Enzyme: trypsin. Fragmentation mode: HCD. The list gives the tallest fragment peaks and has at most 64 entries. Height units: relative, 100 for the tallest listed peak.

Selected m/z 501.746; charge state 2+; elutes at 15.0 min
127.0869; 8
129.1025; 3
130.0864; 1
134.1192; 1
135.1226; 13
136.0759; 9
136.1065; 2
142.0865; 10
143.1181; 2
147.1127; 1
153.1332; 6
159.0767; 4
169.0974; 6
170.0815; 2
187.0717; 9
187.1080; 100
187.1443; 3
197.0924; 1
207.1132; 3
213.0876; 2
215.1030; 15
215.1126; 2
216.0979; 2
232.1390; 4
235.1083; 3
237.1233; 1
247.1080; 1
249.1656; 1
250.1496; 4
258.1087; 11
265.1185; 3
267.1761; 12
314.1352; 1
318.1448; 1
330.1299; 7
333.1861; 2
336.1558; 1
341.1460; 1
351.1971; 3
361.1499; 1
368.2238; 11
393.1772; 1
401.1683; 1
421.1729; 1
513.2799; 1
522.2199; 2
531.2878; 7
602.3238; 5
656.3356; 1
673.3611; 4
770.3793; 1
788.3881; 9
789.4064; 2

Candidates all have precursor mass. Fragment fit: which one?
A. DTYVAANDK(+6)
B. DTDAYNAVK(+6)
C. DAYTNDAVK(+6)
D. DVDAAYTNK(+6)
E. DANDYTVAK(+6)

D (DVDAAYTNK(+6)).

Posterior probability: 99%
Ions assigned:
  135.1226 y1-H2O
  136.0759 imm(Y)
  136.1065 y1-NH3
  153.1332 y1
  159.0767 int DA-CO
  187.0717 int DA
  187.1080 a2
  197.0924 b2-H2O
  207.1132 int AY-CO
  215.1030 b2
  216.0979 int TN
  235.1083 int AY
  237.1233 int YT-CO
  247.1080 int YT-H2O
  249.1656 y2-H2O
  250.1496 y2-NH3
  258.1087 int DAA
  265.1185 int YT
  267.1761 y2
  318.1448 int AYT-H2O
  330.1299 b3
  336.1558 int AYT
  351.1971 y3-NH3
  368.2238 y3
  401.1683 b4
  421.1729 int DAAY
  513.2799 y4-H2O
  531.2878 y4
  602.3238 y5
  656.3356 y6-NH3
  673.3611 y6
  770.3793 y7-H2O
  788.3881 y7